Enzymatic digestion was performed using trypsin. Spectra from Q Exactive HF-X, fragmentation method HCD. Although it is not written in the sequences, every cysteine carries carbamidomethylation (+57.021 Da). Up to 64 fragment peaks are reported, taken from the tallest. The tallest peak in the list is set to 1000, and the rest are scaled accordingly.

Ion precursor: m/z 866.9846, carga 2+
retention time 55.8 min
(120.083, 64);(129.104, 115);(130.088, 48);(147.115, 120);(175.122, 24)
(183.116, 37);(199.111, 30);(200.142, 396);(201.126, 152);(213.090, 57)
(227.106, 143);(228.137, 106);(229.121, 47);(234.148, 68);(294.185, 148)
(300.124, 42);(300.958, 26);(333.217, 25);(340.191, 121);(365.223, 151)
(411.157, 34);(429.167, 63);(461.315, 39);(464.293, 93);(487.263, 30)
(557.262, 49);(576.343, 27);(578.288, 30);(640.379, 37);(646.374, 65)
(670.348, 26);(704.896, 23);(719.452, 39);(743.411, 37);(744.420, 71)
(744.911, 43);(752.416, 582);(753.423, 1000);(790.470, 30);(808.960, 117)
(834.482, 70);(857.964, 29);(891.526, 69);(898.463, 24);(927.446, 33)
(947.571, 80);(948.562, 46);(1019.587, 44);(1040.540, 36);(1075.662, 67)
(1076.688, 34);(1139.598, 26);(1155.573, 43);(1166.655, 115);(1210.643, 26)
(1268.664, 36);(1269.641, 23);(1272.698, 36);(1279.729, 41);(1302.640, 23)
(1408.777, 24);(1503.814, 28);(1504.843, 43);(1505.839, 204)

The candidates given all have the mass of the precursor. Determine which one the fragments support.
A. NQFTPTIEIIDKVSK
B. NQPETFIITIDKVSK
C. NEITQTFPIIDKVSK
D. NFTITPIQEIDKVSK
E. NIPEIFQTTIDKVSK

E: NIPEIFQTTIDKVSK. Matched fragment ions of the b and y series: 5 for A, 6 for B, 5 for C, 5 for D and 15 for E.

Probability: 0.90
Peak identities: {"imm(F)": 120.083, "y1-H2O": 129.104, "y1-NH3": 130.088, "y1": 147.115, "int PE-CO": 199.111, "a2": 200.142, "int PE": 227.106, "b2": 228.137, "y2": 234.148, "y3": 333.217, "int IPE": 340.191, "y4": 461.315, "int PEIF": 487.263, "y5": 576.343, "y11++": 640.379, "y12++": 704.896, "y13-H2O++": 744.420, "y13-NH3++": 744.911, "y13++": 753.423, "y7": 790.470, "y8": 891.526, "y9": 1019.587, "y10": 1166.655, "y12": 1408.777, "y13": 1505.839}
Probable co-eluting peptide: DLPDSEKLDAAIVAFK (2+), giving b2 229.121, y2 294.185, y3 365.223, y4 464.293, y7 719.452, y8 834.482, b8 898.463, y9 947.571, y10 1075.662, b11 1155.573